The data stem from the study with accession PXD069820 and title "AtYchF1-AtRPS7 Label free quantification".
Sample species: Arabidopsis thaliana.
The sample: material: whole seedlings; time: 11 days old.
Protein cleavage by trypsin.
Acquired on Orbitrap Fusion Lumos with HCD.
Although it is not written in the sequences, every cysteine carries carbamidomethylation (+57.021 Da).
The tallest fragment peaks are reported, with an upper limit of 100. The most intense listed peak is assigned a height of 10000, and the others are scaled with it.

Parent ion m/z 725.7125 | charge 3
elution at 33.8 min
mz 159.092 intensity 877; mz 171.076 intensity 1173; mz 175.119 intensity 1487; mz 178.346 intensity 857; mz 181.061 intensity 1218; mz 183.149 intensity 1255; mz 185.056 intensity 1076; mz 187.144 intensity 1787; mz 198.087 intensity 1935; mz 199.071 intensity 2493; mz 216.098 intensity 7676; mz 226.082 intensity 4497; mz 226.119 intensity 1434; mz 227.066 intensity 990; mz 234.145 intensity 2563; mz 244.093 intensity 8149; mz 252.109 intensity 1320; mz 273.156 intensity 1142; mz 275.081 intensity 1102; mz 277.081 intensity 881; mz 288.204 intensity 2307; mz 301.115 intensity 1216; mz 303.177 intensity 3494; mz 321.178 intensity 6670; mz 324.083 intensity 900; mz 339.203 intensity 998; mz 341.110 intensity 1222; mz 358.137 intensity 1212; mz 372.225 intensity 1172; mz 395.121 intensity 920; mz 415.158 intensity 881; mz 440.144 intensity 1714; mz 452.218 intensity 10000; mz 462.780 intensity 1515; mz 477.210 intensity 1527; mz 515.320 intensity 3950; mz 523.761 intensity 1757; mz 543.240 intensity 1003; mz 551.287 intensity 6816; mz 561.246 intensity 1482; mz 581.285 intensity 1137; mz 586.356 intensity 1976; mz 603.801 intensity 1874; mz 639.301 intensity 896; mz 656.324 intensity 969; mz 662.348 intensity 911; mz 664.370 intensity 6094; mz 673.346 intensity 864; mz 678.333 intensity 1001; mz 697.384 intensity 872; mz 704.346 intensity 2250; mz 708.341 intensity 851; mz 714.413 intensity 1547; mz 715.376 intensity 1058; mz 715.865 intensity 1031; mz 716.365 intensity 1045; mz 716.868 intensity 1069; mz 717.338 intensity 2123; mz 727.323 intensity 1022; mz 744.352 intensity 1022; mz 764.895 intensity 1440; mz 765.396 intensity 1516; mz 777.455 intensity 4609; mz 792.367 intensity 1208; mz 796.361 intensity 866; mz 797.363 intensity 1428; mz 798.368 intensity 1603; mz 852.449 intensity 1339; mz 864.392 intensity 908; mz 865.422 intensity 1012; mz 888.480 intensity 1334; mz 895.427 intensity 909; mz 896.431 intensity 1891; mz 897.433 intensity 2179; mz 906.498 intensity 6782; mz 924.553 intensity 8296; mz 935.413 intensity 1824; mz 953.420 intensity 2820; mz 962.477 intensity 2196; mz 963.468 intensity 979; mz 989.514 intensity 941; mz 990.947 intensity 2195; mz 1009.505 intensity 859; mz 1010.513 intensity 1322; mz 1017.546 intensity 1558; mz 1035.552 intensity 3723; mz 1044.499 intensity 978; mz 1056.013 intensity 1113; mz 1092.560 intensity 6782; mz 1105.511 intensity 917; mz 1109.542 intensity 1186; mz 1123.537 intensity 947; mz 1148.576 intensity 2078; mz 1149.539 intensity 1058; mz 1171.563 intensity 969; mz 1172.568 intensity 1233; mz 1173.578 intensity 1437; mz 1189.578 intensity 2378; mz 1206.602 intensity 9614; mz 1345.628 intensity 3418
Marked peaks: 515.320 y5; 586.356 y6 +A; 714.413 y7 +Q; 924.553 y9 +PL; 462.780 y9²⁺; 906.498 y17²⁺; 953.420 b8; 477.210 b8²⁺; 697.384 y7-NH3; 561.246 b5-H2O; 935.413 b8-H2O; 1105.511 b10-H2O
Assignment: EPHQSPYNVAQPLQAPIGTK
Match confidence: 0.90
Monoisotopic mass: 2174.1120 Da
Bond coverage: 6 of 19
Order taken from the database: E1-H3, Q4-N8, V9-Q11, P12-L13, P16-K20
Looks chimeric with: NENGEELLVMSSK, charge 2, m/z 725.35; its peaks: 234.145 y2; 244.093 b2; 321.178 y3; 358.137 b3; 415.158 b4; 452.218 y4; 551.287 y5; 664.370 y6; 777.455 y7; 1092.560 y10; 1206.602 y11